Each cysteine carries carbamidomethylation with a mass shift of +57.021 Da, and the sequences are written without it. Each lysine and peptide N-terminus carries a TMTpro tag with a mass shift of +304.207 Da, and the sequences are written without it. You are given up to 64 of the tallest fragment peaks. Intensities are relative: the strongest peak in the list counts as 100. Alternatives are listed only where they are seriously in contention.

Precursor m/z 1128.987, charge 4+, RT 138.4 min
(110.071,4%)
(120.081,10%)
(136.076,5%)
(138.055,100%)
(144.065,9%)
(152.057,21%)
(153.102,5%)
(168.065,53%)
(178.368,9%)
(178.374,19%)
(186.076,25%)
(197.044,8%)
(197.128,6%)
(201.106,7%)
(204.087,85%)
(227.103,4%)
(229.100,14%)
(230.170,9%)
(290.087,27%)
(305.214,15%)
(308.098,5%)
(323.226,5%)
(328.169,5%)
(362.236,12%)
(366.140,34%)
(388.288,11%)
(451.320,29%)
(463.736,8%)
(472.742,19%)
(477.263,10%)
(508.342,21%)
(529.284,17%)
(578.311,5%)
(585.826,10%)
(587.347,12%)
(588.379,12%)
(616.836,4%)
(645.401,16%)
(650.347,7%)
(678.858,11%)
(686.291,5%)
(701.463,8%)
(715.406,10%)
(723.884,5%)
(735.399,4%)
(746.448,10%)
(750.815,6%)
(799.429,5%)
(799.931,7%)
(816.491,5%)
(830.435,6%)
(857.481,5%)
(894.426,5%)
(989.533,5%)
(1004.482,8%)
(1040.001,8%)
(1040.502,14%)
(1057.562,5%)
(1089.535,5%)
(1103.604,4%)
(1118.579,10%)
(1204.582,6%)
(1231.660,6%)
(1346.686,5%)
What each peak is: 451.320 y1, 508.342 y2, 645.401 y3, 746.448 y4, 989.533 y6, 1118.579 y7, 1231.660 y8, 1346.686 y9, 1004.482 y15^2, 1040.001 y16^2, 1089.535 y17^2, 362.236 b1, 587.347 b3, 715.406 b4, 830.435 b5, 857.481 y5-NH3, 328.169 internal PMV, 110.071 H immonium, 120.081 F immonium, 305.214 whole tag, 1040.502 y16^2 13C
Top hit: GPQQDS[+79.9663]DS[+79.9663]DDGEALGGNPMVAGFQDDVDIEDQTHGK
Match confidence: 0.90
Modifications: phosphorylation on S6 and phosphorylation on S8
Formula: C168[13C]14H282N46[15N]4O77P2S
Calculated mass: 4511.9235 Da
Backbone bonds with an ion: 15 of 35
From protein: Rab-like protein 6 (Rabl6, Q5U3K5)
Residues: 431-466
Precursor neutral mass: 4511.919 Da
Order not shown by the fragments: P2-Q3, S6-M19, G22-V27, D31-Q32

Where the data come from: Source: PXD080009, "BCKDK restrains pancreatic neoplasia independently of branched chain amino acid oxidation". Sample from Mus musculus. Conditions of this sample: material: pancreas tissue; extract: phosphopeptide enrichment (Fe-NTA). Proteolytic enzyme: trypsin. Mass spectrometer: Orbitrap Fusion Lumos. Fragmentation method: HCD.